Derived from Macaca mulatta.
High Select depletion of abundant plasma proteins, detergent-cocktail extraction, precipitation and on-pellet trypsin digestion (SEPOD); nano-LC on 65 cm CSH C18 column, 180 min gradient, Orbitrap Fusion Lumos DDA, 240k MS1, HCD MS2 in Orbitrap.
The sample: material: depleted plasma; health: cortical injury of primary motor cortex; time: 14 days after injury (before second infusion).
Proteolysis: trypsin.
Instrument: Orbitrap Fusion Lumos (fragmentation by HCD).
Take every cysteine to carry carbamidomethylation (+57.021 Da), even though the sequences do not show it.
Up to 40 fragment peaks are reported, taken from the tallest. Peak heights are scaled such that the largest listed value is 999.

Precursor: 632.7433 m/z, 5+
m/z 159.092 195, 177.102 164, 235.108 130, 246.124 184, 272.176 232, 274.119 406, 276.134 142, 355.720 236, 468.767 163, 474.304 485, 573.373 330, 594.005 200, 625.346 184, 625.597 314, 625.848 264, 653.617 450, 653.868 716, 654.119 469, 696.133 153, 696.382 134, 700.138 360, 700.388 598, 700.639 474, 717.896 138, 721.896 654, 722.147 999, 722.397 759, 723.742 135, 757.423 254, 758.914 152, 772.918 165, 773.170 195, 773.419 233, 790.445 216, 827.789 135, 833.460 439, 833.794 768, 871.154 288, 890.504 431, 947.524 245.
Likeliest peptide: AGFSWIEVTFKNPPVRVHASPEHVVVTR
Probability correct: 0.90
Lower-ranked matches: -
Mods: none
Elemental formula: C146H223N41O38
Precursor mass error: +0.7 ppm
Explained intensity: 34%
Order taken from the database: A1-F3, S4-W5, F10-K11, P13-S20, P21-E22, V25-R28
Assigned peaks: 159.092 is W immonium, 276.134 is b3, 355.720 is y6++, 468.767 is y8++, 474.304 is y4, 573.373 is y5, 594.005 is y16+++, 723.742 is y19+++, 757.423 is y20+++, 790.445 is y21+++, 833.460 is y22+++, 833.794 is y22+++ M+1, 871.154 is y23+++, 890.504 is y16++, 947.524 is y17++